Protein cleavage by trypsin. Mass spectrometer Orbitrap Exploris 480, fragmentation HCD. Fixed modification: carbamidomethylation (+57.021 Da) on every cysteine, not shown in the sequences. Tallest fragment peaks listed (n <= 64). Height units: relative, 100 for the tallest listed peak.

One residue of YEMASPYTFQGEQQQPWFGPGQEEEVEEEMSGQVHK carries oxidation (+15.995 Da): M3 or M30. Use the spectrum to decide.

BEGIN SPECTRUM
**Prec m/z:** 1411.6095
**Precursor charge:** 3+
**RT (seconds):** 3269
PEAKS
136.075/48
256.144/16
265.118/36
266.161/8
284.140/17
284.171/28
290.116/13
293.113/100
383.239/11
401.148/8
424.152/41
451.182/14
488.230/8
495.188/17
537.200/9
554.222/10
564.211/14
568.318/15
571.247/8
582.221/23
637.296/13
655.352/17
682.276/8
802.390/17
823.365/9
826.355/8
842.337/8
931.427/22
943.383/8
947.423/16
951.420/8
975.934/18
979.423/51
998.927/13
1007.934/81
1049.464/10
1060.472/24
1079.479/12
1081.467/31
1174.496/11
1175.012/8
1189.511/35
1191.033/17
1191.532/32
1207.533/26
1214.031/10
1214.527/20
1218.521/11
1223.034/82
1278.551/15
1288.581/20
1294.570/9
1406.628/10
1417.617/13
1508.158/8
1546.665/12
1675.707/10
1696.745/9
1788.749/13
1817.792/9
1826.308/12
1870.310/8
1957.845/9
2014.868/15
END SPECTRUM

The signal assigned to y(17)²⁺ at 979.423, y(18)²⁺ at 1007.934 and y(21)²⁺ at 1223.034 is compatible with M30 and not with M3. The site is M30, and the peptide is written YEMASPYTFQGEQQQPWFGPGQEEEVEEEM(ox)SGQVHK.

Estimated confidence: 99%
Peak assignments:
ion	m/z
y(2)	284.171
y(3)	383.239
y(5)	568.318
y(6)	655.352
y(7)	802.390
y(8)	931.427
y(9)	1060.472
y(10)	1189.511
y(11)	1288.581
y(12)	1417.617
y(13)	1546.665
y(14)	1675.707
y(17)	1957.845
y(17)²⁺	979.423
y(18)	2014.868
y(18)²⁺	1007.934
y(19)²⁺	1081.467
y(21)²⁺	1223.034
y(26)²⁺	1508.158
y(31)²⁺	1826.308
b(2)	293.113
b(3)	424.152
b(4)	495.188
b(5)	582.221
b(7)	842.337
b(8)	943.383
b(10)	1218.521
b(15)	1788.749
y(2)-H2O	266.161
y(17)-CH4SO²⁺	947.423
y(18)-CH4SO²⁺	975.934
y(18)-H2O²⁺	998.927
y(19)-CH4SO²⁺	1049.464
y(21)-CH4SO²⁺	1191.033
y(21)-H2O²⁺	1214.031
y(21)-NH3²⁺	1214.527
y(22)-NH3²⁺	1278.551
y(31)-NH3²⁺	1817.792
b(5)-H2O	564.211
a(2)	265.118
a(5)	554.222
int(PW-CO)	256.144
int(PW)	284.140
int(MAS)	290.116
int(PWFG)	488.230
int(PYTFQ)	637.296
imm(Y)	136.075
y(21)-CH4SO²⁺ M+1	1191.532